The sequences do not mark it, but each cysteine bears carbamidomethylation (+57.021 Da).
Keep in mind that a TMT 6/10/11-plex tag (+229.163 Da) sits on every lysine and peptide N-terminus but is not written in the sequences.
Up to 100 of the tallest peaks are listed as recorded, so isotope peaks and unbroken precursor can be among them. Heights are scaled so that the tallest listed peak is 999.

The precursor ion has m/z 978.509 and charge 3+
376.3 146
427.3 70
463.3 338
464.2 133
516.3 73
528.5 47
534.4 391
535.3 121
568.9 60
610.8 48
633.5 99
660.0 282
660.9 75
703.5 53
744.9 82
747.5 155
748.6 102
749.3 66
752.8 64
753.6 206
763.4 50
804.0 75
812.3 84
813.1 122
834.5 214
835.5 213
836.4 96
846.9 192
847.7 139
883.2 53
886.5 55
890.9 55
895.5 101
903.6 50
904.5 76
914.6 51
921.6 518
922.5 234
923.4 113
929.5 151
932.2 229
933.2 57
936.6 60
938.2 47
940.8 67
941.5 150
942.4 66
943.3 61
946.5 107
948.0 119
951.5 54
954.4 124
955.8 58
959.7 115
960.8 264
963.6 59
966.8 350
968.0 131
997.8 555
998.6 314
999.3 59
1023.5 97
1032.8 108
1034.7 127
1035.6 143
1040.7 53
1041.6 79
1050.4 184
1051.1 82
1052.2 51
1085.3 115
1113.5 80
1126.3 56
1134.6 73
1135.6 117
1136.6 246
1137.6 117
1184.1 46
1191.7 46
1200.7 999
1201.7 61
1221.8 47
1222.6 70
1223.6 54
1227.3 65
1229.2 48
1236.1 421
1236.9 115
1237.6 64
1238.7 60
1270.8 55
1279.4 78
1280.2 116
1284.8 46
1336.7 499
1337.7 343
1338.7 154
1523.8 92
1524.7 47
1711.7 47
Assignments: 376.3 y1 +K; 463.3 y2 +S; 534.4 y3 +A; 633.5 y4 +V; 747.5 y5 +N; 834.5 y6 +S; 921.6 y7 +S; 1034.7 y8 +I; 1135.6 y9 +T; 1222.6 y10 +S; 1523.8 b13; 813.1 b14²⁺ +T; 1711.7 b15 +S; 1050.4 b19²⁺; 1200.7 b22²⁺ +SNV; 516.3 y3-H2O; 903.6 y7-H2O; 904.5 y7-NH3; 753.6 b13-H2O²⁺; 804.0 b14-H2O²⁺; 847.7 b15-H2O²⁺; 941.5 b17-H2O²⁺; 1085.3 b20-H2O²⁺; 1191.7 b22-H2O²⁺; 1236.1 b23²⁺ or y23²⁺; 535.3 y3 13C; 922.5 y7 13C; 1223.6 y10 13C; 1524.7 b13 13C
Hits:
  M[Oxidation]SGDLSSN[Deamidated]VTVSVTSSTISSNVASK | moderate
  M[Oxidation]SGDLSSNVTVSVTSSTISSNVASK as its M+1 isotope | very low

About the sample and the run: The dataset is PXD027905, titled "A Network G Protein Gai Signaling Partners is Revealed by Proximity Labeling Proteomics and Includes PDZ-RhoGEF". Derived from Homo sapiens. Digestion was done with trypsin. Fragmentation: CID; instrument: Orbitrap Fusion. Fragments were measured at unit resolution, so match them within 0.5 m/z.